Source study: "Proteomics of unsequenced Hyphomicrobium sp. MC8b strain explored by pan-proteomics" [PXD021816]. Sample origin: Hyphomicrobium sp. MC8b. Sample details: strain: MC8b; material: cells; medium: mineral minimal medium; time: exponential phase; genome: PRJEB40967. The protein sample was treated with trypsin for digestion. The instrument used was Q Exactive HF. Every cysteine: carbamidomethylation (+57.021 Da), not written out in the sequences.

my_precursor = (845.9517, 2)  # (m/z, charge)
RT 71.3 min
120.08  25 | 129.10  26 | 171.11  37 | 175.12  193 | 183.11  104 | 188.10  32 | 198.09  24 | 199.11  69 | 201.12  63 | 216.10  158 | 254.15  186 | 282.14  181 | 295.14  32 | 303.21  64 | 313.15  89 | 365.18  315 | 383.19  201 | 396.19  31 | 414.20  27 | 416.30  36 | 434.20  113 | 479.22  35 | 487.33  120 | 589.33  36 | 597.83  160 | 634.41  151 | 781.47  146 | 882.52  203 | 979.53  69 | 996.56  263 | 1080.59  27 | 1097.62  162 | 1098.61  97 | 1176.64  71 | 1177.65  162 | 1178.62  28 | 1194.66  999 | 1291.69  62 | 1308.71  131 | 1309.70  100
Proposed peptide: (-17.03)-QAVTNPTNTFFAIKR
Confidence: almost certain, 99%
Modified residues: cyclisation to pyroglutamate on the N-terminus | Elemental formula: C77H119N21O22 | Calculated monoisotopic mass: 1689.8839 Da | Precursor mass error: +3.0 ppm | Share of listed intensity explained: 92% | Cleavages seen: 12 of 14 | Observed mass: 1689.889 Da
Peak assignments: 120.08 Imm-F | 171.11 int(AV) | 175.12 y1+ | 183.11 int(VT-H2O) | 188.10 int(TN-CO) | 198.09 int(TN-H2O) | 199.11 int(PT) | 201.12 int(VT) | 216.10 int(TN) | 254.15 a3+ | 282.14 b3+ | 295.14 int(FF) | 303.21 y2+ | 313.15 int(TNP) | 365.18 b4-H2O+ | 383.19 b4+ | 414.20 int(TNPT) | 416.30 y3+ | 479.22 b5-H2O+ | 487.33 y4+ | 589.33 y10-NH3++ | 597.83 y10++ | 634.41 y5+ | 781.47 y6+ | 882.52 y7+ | 979.53 y8-NH3+ | 996.56 y8+ | 1080.59 y9-NH3+ | 1097.62 y9+ | 1176.64 y10-H2O+ | 1177.65 y10-NH3+ | 1194.66 y10+ | 1291.69 y11-NH3+ | 1308.71 y11+